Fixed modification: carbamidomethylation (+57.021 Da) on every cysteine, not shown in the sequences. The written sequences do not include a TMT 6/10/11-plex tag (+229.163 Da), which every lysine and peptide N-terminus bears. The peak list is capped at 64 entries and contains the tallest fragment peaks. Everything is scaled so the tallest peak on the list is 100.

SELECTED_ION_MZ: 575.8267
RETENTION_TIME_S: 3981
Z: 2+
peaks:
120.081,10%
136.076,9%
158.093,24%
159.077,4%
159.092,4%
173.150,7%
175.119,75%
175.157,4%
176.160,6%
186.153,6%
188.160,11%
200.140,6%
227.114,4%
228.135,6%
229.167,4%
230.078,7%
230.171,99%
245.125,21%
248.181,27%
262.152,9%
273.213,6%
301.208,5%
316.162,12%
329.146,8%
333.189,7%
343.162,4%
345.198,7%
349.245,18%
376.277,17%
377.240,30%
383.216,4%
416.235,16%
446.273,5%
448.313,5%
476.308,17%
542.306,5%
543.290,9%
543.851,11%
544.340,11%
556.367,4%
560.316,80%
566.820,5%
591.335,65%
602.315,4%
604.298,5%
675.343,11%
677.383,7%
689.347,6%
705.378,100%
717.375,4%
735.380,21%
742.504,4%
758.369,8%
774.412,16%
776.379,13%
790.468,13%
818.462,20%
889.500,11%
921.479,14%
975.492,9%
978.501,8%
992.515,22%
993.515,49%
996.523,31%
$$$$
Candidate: FVDNIASR [almost certain]
Modified residues: only the fixed ones
Formula: C48[13C]4H84N13[15N]O15
Monoisotopic mass: 1149.6345 Da
Bonds covered: 7 of 7
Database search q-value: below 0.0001
Source protein: Small ribosomal subunit protein mS27 (Mrps27, Q8BK72)
Protein positions: 75-82
Organism: Mus musculus
Precursor neutral mass: 1149.639 Da
Labelled peaks: 705.38 b(4) | 230.17 cleaved tag | 560.32 y(5) | 175.12 y(1) | 591.34 b(3) | 377.24 b(1) | 158.09 y(1)-NH3 | 245.13 y(2)-NH3 | 818.46 b(5) | 349.25 a(1) | 476.31 b(2) | 774.41 y(7) | 790.47 a(5) | 316.16 y(3)-NH3 | 675.34 y(6) | 889.50 b(6) | 120.08 imm F | 262.15 y(2) | 543.29 y(5)-NH3 | 329.15 internal VDN | 230.08 internal DN | 677.38 a(4) | 333.19 y(3) | 228.14 internal NI | 200.14 internal NI-CO | 446.27 y(4) | 566.82 precursor-H2O^2 | 448.31 a(2) | 542.31 y(5)-H2O | 159.08 internal AS | 343.16 internal DNI

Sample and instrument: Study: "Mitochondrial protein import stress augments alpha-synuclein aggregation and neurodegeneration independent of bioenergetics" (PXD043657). Origin (species): Mus musculus. Recorded for this sample: material: spinal cord, Triton X-100 insoluble fraction; extract: 0.5% Triton X-100 insoluble fraction. The protease here was trypsin. Spectrometer: Orbitrap Fusion Lumos.